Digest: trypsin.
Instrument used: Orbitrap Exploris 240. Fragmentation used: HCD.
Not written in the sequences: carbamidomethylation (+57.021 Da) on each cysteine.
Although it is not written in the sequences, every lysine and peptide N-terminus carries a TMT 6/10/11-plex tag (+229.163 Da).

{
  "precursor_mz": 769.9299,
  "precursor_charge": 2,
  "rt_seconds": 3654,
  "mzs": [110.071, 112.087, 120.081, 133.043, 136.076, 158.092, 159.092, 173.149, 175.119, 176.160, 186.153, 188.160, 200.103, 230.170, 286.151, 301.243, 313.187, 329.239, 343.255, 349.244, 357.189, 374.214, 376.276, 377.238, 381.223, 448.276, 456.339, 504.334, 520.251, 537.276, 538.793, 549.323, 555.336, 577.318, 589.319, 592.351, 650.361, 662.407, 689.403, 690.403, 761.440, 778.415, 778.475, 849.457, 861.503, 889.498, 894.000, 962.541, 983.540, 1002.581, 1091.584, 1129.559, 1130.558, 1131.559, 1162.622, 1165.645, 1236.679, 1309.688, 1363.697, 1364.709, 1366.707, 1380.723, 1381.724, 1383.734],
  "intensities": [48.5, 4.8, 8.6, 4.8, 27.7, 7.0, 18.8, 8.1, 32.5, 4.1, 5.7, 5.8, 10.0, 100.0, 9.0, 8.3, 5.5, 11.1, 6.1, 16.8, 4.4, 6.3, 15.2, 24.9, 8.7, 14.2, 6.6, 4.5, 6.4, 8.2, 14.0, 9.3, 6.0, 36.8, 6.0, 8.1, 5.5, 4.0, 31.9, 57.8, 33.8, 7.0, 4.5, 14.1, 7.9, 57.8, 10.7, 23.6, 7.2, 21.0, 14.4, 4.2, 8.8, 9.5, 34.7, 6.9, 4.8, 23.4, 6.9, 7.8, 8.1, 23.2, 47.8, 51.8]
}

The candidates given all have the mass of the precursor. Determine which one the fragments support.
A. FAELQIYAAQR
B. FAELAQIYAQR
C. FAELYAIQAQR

B
b and y ions that find a matching peak: 12 for A, 18 for B and 12 for C.

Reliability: 0.99
Marked peaks: Imm-R-NH3 at 112.087 | Imm-F at 120.081 | Imm-Y at 136.076 | y1-NH3 at 158.092 | y1 at 175.119 | int AQ at 200.103 | cleaved tag at 230.170 | y2-NH3 at 286.151 | int LAQ at 313.187 | a1 at 349.244 | y3-NH3 at 357.189 | y3 at 374.214 | b1 at 377.238 | b2 at 448.276 | y4-NH3 at 520.251 | y4 at 537.276 | a3 at 549.323 | b3 at 577.318 | y5 at 650.361 | a4 at 662.407 | b4 at 690.403 | b5 at 761.440 | y6 at 778.415 | y7 at 849.457 | a6 at 861.503 | b6 at 889.498 | y8 at 962.541 | b7 at 1002.581 | y9 at 1091.584 | y10 at 1162.622 | b8 at 1165.645 | b9 at 1236.679
Probably co-isolated: VPEWCLDYWHPSEK (3+, m/z 768.72): y1 at 376.276 | b3 at 555.336 | y3 at 592.351 | y4 at 689.403 | b7 at 1129.559